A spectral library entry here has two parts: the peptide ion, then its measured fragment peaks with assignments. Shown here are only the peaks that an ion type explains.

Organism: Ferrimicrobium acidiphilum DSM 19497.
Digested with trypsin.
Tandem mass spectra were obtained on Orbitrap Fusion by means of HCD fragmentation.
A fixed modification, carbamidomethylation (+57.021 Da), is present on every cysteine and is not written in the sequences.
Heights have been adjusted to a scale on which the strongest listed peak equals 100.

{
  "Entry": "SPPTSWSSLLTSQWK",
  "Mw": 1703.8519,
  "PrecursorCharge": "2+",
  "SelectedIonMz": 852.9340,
  "mz_array": [147.113, 157.097, 159.091, 185.092, 199.108, 264.135, 282.146, 296.161, 333.193, 365.182, 383.193, 444.228, 452.216, 461.252, 470.226, 548.285, 628.307, 638.296, 649.333, 656.307, 725.330, 743.342, 751.890, 760.893, 762.416, 800.412, 809.421, 812.359, 830.372, 843.931, 875.502, 925.447, 943.454, 962.533, 1031.548, 1038.525, 1049.565, 1056.538, 1139.581, 1157.586, 1235.644, 1304.661, 1322.674, 1354.660, 1372.672, 1405.706, 1423.722, 1502.763, 1520.774, 1558.753],
  "intensity_array": [2.0, 33.3, 2.3, 23.7, 2.0, 2.4, 5.1, 1.9, 7.0, 3.2, 7.9, 1.7, 5.0, 2.6, 6.1, 8.9, 3.2, 7.7, 16.2, 10.1, 2.6, 4.7, 3.7, 26.9, 11.8, 3.7, 63.7, 1.6, 1.9, 17.5, 7.3, 3.6, 5.3, 16.0, 1.3, 3.2, 38.6, 5.3, 2.1, 2.1, 30.0, 1.6, 24.8, 1.4, 2.6, 1.6, 17.9, 5.6, 100.0, 1.5],
  "assignment": ["y1", "a2", "W immonium", "b2", "PT internal", "b3-H2O", "b3", "PPT internal", "y2", "b4-H2O", "b4", "y3-NH3", "b5-H2O", "y3", "b5", "y4", "a6", "b6-H2O", "y5", "b6", "b7-H2O", "b7", "y13-H2O²⁺", "y13²⁺", "y6", "y14-H2O²⁺", "y14²⁺", "b8-H2O", "b8", "precursor-H2O²⁺", "y7", "b9-H2O", "b9", "y8", "y9-H2O", "b10-H2O", "y9", "b10", "b11-H2O", "b11", "y10", "y11-H2O", "y11", "b13-H2O", "b13", "y12-H2O", "y12", "y13-H2O", "y13", "b14"]
}
Conf.: 0.99

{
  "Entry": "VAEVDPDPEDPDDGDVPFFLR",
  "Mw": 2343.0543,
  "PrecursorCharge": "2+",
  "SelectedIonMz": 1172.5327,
  "mz_array": [175.120, 300.156, 399.226, 514.254, 554.211, 679.396, 726.336, 778.468, 809.884, 915.918, 950.505, 973.431, 1277.618, 1392.641, 1618.732, 1830.829, 1928.825],
  "intensity_array": [9.7, 43.0, 22.9, 38.3, 35.3, 69.3, 22.4, 24.8, 23.3, 84.9, 31.1, 26.8, 100.0, 30.1, 77.4, 67.3, 15.8],
  "assignment": ["y1", "b3", "b4", "b5", "PDPED internal", "y5", "b7", "y6", "y14²⁺", "y16²⁺", "y8", "y17²⁺", "y11", "y12", "y14", "y16", "y17-NH3"]
}
Conf.: 0.99

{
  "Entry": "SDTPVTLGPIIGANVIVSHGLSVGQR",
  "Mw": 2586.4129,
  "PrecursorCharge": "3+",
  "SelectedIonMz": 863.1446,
  "mz_array": [169.134, 197.128, 298.177, 304.112, 411.259, 500.236, 583.278, 601.283, 696.357, 714.371, 716.403, 747.413, 753.376, 762.112, 771.387, 795.795, 803.954, 853.468, 857.146, 909.025, 929.023, 937.536, 940.496, 994.078, 1039.565, 1044.602, 1094.138, 1142.659, 1152.648, 1365.746, 1493.810, 1606.890],
  "intensity_array": [3.8, 3.9, 6.4, 2.0, 2.3, 4.6, 2.6, 4.1, 7.6, 7.6, 4.4, 11.7, 3.4, 29.2, 3.7, 9.2, 9.9, 3.2, 2.8, 48.2, 2.8, 100.0, 7.8, 27.2, 9.0, 43.4, 9.0, 13.2, 10.0, 3.8, 6.9, 2.7],
  "assignment": ["PV-CO internal", "PV internal", "TPV internal", "b3", "PVTL internal", "b5", "b6-H2O", "b6", "b7-H2O", "b7", "y7", "y15²⁺", "b8-H2O", "y23³⁺", "b8", "y24³⁺", "y16²⁺", "y8", "precursor-H2O³⁺", "y18²⁺", "y19-NH3²⁺", "y19²⁺", "y9", "y20²⁺", "y10", "y21²⁺", "y22²⁺", "y23²⁺", "y11", "y13", "y15", "y16"]
}
Conf.: 0.99

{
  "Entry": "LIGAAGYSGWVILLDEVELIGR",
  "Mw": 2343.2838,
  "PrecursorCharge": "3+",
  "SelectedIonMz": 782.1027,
  "mz_array": [199.180, 227.175, 232.141, 342.202, 458.308, 587.354, 686.423, 815.469, 930.490, 976.495, 1043.578, 1075.559, 1156.665, 1188.643, 1269.734, 1301.736],
  "intensity_array": [19.7, 8.3, 30.1, 16.6, 14.1, 28.9, 27.7, 27.7, 100.0, 18.5, 55.8, 62.5, 34.8, 38.8, 18.7, 19.9],
  "assignment": ["a2", "b2", "y2", "LLD internal", "y4", "y5", "y6", "y7", "y8", "b10", "y9", "b11", "y10", "b12", "y11", "b13"]
}
Conf.: 0.99

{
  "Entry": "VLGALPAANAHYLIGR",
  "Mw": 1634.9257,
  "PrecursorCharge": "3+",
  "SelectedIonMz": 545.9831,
  "mz_array": [169.097, 171.113, 175.119, 185.165, 213.160, 232.141, 240.135, 242.150, 270.182, 313.224, 341.218, 345.225, 354.179, 355.234, 425.211, 426.307, 454.299, 458.308, 472.257, 507.776, 540.305, 543.298, 562.276, 583.312, 591.823, 621.373, 639.860, 648.365, 683.886, 703.882, 704.381, 712.395, 712.895, 758.428, 768.935, 829.463, 943.508, 1014.544, 1085.582, 1182.632],
  "intensity_array": [2.6, 1.1, 1.6, 31.5, 11.7, 4.6, 2.5, 8.4, 4.9, 3.8, 7.0, 2.2, 1.5, 3.6, 1.3, 2.2, 2.0, 3.4, 1.7, 7.0, 1.2, 4.2, 1.8, 6.7, 100.0, 6.2, 1.1, 14.6, 2.8, 2.0, 2.2, 29.2, 29.8, 7.3, 4.3, 4.2, 8.4, 6.0, 5.6, 24.3],
  "assignment": ["PA internal", "LG internal", "y1", "a2", "b2", "y2", "PAA internal", "LGA internal", "b3", "a4", "b4", "y3", "PAAN internal", "LGAL internal", "PAANA internal", "a5", "b5", "y4", "y8²⁺", "y9²⁺", "precursor-NH3³⁺", "y10²⁺", "PAANAH internal", "y11-NH3²⁺", "y11²⁺", "y5", "y12-NH3²⁺", "y12²⁺", "y13²⁺", "y14-NH3²⁺", "y14-NH3²⁺ M+1", "y14²⁺", "y14²⁺ M+1", "y6", "y15²⁺", "y7", "y8", "y9", "y10", "y11"]
}
Conf.: 0.99